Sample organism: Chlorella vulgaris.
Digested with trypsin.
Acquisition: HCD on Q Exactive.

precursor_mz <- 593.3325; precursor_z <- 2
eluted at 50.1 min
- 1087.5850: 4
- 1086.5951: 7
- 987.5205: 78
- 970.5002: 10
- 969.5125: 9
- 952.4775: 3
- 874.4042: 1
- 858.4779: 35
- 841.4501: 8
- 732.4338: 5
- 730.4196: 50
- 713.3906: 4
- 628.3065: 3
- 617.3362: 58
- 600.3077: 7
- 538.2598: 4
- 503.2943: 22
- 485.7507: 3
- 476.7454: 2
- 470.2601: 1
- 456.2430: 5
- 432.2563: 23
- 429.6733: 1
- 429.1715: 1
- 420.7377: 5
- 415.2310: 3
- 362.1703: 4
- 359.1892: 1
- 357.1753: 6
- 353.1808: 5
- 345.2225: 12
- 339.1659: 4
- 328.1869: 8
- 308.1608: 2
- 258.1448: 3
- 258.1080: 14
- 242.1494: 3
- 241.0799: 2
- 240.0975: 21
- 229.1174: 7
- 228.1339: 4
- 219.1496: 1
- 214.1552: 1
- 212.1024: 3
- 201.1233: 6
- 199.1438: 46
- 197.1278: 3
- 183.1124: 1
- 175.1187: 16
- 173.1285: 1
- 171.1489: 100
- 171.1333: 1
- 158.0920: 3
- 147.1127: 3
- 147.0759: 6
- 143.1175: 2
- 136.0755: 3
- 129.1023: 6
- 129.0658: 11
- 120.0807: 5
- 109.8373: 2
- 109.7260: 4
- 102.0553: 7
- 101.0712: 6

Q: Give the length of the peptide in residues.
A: It has 11 residues.

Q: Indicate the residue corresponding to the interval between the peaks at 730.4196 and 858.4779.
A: Subtraction gives 128.0583, which matches the residue mass of glutamine (Q) (128.0586).

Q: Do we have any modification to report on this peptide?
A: Negative.

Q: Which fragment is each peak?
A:
- 175.1187: y1
- 345.2225: y3
- 432.2563: y4
- 503.2943: y5
- 617.3362: y6
- 730.4196: y7
- 858.4779: y8
- 987.5205: y9
- 1086.5951: y10
- 199.1438: b2
- 328.1869: b3
- 456.2430: b4
- 158.0920: y1-NH3
- 415.2310: y4-NH3
- 600.3077: y6-NH3
- 713.3906: y7-NH3
- 420.7377: y8-H2O++
- 969.5125: y9-H2O
- 970.5002: y9-NH3
- 485.7507: y9-NH3++
- 171.1489: a2
- 201.1233: int(VE-CO)
- 214.1552: int(QL-CO)
- 228.1339: int(LN)
- 229.1174: int(VE)
- 240.0975: int(EQ-H2O)
- 242.1494: int(QL)
- 258.1080: int(EQ)
- 258.1448: int(SGI)
- 339.1659: int(VEQ-H2O)
- 357.1753: int(VEQ)
- 470.2601: int(VEQL)
- 101.0712: immonium Q
- 102.0553: immonium E

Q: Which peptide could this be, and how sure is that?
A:
1) VVEQLNASGIR 99%

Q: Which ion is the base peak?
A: The peak at m/z 171.1489 comes from a2, that is, the first 2 residues (VV), charge 1+, minus CO.

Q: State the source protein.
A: Nitrogen regulatory protein P-II (D9Q98_002472, A0A9D4YZB1), residues 92 to 102.